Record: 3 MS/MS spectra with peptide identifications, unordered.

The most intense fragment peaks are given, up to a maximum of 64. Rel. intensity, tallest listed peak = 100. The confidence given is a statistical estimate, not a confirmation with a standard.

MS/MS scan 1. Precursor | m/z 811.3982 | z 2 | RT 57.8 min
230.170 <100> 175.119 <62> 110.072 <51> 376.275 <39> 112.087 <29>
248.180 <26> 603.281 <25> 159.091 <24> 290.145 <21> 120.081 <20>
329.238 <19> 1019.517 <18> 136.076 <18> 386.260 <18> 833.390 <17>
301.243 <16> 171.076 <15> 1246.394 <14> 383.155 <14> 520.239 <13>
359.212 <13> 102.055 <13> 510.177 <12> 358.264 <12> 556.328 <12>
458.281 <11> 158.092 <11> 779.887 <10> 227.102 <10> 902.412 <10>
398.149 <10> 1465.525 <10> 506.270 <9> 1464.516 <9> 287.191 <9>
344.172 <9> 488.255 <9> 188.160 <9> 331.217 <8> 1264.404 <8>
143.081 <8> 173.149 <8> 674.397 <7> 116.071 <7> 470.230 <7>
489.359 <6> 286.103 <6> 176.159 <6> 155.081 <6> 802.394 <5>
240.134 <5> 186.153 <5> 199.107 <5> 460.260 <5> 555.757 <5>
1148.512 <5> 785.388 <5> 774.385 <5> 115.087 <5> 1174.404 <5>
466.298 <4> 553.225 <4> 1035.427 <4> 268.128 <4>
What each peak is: y1 +R at 175.119, y5 at 674.397, y8 +SEE at 1019.517, b1 +[+229.1629]-E at 359.212, b2 +E at 488.255, b3 +D at 603.281, b7 at 1035.427, b8 +L at 1148.512, y1-17 at 158.092, y2-17 at 344.172, a1 at 331.217, a2 at 460.260, prec-18^2+ at 802.394, imm(E) at 102.055, imm(R-17) at 112.087, imm(W) at 159.091, intact tag at 230.170
Peptide: [+229.1629]-EEDSEESLLWR (confidence 0.99)
Elemental formula: C67[13C]4H109N16[15N]O26
Neutral mass: 1620.782 Da

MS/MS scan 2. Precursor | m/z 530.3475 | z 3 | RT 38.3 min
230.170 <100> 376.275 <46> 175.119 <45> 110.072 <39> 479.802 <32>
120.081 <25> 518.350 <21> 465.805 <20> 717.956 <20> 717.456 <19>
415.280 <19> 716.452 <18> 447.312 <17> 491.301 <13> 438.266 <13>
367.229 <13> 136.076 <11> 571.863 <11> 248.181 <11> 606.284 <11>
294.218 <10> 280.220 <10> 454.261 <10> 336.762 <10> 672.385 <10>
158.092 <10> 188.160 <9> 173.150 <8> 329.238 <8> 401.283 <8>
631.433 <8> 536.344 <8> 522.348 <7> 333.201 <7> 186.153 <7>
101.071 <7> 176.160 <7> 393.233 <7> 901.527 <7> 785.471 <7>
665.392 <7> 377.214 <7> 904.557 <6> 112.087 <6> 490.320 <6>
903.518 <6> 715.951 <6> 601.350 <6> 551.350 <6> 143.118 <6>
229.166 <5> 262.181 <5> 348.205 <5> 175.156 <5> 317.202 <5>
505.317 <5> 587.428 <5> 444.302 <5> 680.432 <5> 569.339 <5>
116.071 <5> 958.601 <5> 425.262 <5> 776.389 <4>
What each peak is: y1 +K[+229.1629] at 376.275, y2 +A at 447.312, y3 +A at 518.350, y4 +I at 631.433, b1 +[+229.1629]-K[+229.1629] at 587.428, b1^2+ at 294.218, b3^2+ +IE at 415.280, b4 +E at 958.601, b4^2+ at 479.802, b5^2+ +I at 536.344, b6^2+ +A at 571.863, intact tag at 230.170
Peptide: [+229.1629]-K[+229.1629]IEEIAAK[+229.1629] (confidence 0.99)
Elemental formula: C64[13C]12H132N13[15N]3O19
Neutral mass: 1588.021 Da

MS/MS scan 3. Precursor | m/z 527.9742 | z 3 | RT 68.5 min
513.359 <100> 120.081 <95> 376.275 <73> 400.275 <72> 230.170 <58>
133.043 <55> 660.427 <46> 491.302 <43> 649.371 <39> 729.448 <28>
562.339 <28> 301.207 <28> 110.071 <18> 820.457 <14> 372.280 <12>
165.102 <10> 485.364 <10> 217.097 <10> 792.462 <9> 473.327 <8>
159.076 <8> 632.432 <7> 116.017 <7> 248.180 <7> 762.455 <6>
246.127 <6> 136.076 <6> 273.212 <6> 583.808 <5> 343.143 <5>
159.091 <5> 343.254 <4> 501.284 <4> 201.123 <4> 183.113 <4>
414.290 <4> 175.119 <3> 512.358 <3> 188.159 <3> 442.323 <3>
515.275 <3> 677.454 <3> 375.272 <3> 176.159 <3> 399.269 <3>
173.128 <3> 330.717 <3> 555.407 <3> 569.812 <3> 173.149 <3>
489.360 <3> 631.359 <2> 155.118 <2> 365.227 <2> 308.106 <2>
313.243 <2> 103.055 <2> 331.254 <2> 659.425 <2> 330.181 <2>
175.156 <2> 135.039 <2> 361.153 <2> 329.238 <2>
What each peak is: y1 +K[+229.1629] at 376.275, y2 +D at 491.302, y3 +A at 562.339, y4 +S at 649.371, y5 +L at 762.455, b1 +[+229.1629]-A at 301.207, b2 +V at 400.275, b3 +I at 513.359, b4 +F at 660.427, b5 +C[+57.0215] at 820.457, y4-18 at 631.359, a1 at 273.212, a2 at 372.280, a3 at 485.364, a4 at 632.432, a5 at 792.462, SA internal at 159.076, LS-28 internal at 173.128, LS-18 internal at 183.113, LS internal at 201.123, FC[+57.0215] internal at 308.106, C[+57.0215]LS-18 internal at 343.143, C[+57.0215]LS internal at 361.153, imm(F) at 120.081, imm(C(cam)) at 133.043, intact tag at 230.170
Peptide: [+229.1629]-AVIFC[+57.0215]LSADK[+229.1629] (confidence 0.99)
Elemental formula: C66[13C]8H122N14[15N]2O19S
Neutral mass: 1580.901 Da

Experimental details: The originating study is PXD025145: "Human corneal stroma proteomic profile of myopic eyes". In terms of species, the sample is from Homo sapiens. Digestion was done with trypsin. Note that the data were acquired on Q Exactive with HCD fragmentation.